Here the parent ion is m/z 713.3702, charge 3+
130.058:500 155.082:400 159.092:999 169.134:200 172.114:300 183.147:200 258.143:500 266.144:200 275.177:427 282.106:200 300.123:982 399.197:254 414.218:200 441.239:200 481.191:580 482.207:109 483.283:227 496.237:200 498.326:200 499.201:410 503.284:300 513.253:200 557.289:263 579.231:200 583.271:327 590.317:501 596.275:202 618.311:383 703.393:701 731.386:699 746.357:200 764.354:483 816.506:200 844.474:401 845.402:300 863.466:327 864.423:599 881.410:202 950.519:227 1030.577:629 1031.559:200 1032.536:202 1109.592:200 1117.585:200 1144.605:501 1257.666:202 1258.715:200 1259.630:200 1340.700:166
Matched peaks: 275.177 (y2), 503.284 (y4), 618.311 (y5), 731.386 (y6), 844.474 (y7), 1030.577 (y8), 1144.605 (y9), 1257.666 (y10), 596.275 (b6), 258.143 (y2-NH3), 579.231 (b6-NH3), 764.354 (b8-H2O), 864.423 (b9-NH3), 414.218 (internal-LNW), 583.271 (internal-PSDPVS), 159.092 (immonium W)
Top candidate: QAPSDPVSVLNWLLS[Formyl]DLQK (highly likely)
Modified residues: formylation on S15; Precursor error: -7.8 ppm; Share of listed intensity explained: 42%; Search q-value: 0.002; Measured neutral mass: 2137.089 Da; Order not shown by the fragments: Q1-P6, V7-V9, D16-L17, Q18-K19

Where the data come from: Organisms in this study: Pan troglodytes and Pongo pygmaeus. Sample details: material: sperm cells. The proteins had been digested by trypsin. Acquired on Orbitrap Fusion.